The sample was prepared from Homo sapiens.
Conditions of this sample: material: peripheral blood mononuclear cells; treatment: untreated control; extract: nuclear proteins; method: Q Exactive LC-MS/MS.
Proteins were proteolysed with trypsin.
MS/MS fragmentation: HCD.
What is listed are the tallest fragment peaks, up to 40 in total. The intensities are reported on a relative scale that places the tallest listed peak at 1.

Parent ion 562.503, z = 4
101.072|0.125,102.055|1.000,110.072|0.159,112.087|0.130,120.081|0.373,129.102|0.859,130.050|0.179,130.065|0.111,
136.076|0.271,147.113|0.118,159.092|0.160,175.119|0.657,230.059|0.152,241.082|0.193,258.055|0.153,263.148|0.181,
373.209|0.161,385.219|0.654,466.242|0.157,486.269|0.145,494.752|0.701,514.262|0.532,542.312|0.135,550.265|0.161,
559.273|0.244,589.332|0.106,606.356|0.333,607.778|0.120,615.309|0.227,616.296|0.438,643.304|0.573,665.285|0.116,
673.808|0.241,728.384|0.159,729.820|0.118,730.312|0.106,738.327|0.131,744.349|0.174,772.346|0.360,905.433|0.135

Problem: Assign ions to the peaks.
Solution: y1 +R 175.119, y5++ 373.209, y7++ +GE 466.242, y8++ +G 494.752, y9++ +E 559.273, y10++ +N 616.296, y11++ +D 673.808, y12++ +E 738.327, b3 +RLD 385.219, b4 +E 514.262, b5 +E 643.304, b6 +E 772.346, y5-NH3 728.384, y9-H2O++ 550.265, y10-NH3++ 607.778, y12-NH3++ 729.820, a4 486.269, a5 615.309, a6 744.349, E immonium 102.055, R-NH3 immonium 112.087, W immonium 159.092

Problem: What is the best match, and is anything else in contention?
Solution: RLDEEEEDNEGGEWERVR
ID confidence: very strong, 99%

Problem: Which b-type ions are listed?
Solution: b3, b4, b5 and b6.

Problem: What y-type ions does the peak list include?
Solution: y1, y5, y7, y8, y9, y10, y11 and y12.